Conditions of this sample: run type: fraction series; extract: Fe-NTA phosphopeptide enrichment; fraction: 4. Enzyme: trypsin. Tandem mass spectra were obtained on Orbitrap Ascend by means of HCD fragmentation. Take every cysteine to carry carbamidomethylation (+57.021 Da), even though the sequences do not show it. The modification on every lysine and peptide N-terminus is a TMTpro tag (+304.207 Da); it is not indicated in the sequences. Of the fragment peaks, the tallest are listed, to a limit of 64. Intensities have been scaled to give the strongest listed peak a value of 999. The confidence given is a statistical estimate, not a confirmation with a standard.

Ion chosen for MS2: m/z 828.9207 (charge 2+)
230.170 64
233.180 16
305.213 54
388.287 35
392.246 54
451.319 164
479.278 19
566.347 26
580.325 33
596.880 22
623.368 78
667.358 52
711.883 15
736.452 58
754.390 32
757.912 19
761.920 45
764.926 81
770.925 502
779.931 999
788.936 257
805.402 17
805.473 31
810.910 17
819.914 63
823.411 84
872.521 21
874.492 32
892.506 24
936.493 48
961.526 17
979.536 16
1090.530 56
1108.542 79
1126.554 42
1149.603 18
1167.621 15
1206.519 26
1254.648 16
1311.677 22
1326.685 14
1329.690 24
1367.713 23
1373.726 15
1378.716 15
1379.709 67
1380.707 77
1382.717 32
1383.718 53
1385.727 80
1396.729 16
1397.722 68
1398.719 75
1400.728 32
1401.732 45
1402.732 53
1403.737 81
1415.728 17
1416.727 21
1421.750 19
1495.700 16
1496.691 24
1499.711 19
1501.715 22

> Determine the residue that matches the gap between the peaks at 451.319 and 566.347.
A residue mass of 115.027, that of aspartate (D), matches the observed gap of 115.028.

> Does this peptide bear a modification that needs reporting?
Yes; phosphorylation on S6.

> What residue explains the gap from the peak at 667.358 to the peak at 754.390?
Observed 87.032, residue mass 87.032, matched to serine (S).

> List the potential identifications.
1. SSTSSS(ph)LGDK (0.98)

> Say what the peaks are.
451.319 y1; 566.347 y2; 623.368 y3; 736.452 y4; 392.246 b1; 479.278 b2; 580.325 b3; 667.358 b4; 754.390 b5; 1206.519 b9; 805.473 y5-H3PO4; 892.506 y6-H3PO4; 979.536 y7-H3PO4; 1167.621 y9-H3PO4; 823.411 b6-H3PO4; 936.493 b7-H3PO4; 1108.542 b9-H3PO4; 779.931 parent-H3PO4^2; 819.914 parent-H2O^2; 305.213 tag ion

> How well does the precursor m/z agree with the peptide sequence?
Calc. m/z 828.9205, error +0.2 ppm.

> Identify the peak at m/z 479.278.
The m/z 479.278 peak is b2, meaning the first 2 residues (SS), charge 1+.

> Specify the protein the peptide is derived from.
Potassium voltage-gated channel subfamily A member 4 (KCNA4, P22459), residues 599 to 608.

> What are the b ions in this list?
b1, b2, b3, b4, b5 and b9.